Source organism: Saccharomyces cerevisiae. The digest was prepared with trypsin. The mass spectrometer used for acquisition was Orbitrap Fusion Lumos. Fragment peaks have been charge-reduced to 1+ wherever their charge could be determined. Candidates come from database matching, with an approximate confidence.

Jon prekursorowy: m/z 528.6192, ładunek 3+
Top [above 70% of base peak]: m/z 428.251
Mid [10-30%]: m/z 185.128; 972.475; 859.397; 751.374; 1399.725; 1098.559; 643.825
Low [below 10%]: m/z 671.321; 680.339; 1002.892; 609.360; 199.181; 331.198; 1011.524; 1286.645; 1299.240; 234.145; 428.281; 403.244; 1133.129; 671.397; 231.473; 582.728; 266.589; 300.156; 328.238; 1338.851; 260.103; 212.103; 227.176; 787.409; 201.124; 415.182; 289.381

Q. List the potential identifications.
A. LALSTSFIAHDPPSK, probability 0.99

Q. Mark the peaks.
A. 234.145 [y(2)], 331.198 [y(3)], 428.251 [y(4)], 680.339 [y(6)], 751.374 [y(7)], 1011.524 [y(9)], 1098.559 [y(10)], 1286.645 [y(12)], 643.825 [y(12)^2], 1399.725 [y(13)], 185.128 [b(2)], 201.124 [int. LS]